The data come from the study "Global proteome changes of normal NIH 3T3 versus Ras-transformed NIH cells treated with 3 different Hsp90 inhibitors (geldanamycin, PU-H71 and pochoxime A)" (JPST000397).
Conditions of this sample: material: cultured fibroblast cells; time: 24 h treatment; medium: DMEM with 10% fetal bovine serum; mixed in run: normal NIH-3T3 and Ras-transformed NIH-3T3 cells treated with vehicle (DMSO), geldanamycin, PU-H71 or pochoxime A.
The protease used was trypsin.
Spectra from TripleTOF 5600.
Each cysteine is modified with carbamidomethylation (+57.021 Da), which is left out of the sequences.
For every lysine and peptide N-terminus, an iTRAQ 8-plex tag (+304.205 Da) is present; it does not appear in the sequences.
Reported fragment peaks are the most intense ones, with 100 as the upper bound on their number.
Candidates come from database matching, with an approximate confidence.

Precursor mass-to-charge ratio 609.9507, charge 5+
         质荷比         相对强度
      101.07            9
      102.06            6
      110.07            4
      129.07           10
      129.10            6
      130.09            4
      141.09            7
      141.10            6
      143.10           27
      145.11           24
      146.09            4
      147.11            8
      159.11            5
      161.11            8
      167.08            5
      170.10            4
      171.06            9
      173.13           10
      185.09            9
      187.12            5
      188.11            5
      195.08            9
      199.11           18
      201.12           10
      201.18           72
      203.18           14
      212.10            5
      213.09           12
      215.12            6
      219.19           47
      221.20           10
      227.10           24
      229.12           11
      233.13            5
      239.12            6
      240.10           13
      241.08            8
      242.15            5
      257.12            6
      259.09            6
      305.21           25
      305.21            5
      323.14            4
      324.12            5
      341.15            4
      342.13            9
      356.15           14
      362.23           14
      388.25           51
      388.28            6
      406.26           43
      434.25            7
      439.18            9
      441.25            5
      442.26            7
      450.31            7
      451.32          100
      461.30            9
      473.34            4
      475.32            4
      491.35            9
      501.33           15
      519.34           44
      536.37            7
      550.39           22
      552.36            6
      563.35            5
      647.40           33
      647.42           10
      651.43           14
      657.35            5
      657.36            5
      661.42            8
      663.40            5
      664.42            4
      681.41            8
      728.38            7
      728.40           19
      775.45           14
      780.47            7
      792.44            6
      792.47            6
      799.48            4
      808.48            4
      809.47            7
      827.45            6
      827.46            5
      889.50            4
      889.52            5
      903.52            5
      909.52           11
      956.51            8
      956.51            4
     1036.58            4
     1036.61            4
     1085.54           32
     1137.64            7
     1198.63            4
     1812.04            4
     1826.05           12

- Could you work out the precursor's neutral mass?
  From (m/z − 1.00728) × 5 we get 3044.717 Da.

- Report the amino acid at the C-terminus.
  That is lysine (K).

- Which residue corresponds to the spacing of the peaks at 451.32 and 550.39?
  Taking the difference yields 99.07, in agreement with valine (V), residue mass 99.07.

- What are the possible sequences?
  TLQQQTFKIDIDPEETVK
Conf.: confident
Alternative assignments: none

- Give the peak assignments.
  451.32  y1
550.39  y2
651.43  y3
780.47  y4
909.52  y5
406.26  b1
519.34  b2
647.40  b3
775.45  b4
903.52  b5
792.47  b8(2+)
1812.04  b10
501.33  b2-H2O
491.35  a2
356.15  internal PEE
661.42  internal KID
808.48  internal FKID
809.47  internal QTFK
101.07  Q immonium
102.06  E immonium
305.21  cleaved tag

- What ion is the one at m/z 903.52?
  At m/z 903.52 the ion is b5, which denotes the first 5 residues (TLQQQ), charge 1+.

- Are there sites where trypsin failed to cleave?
  1, after K8.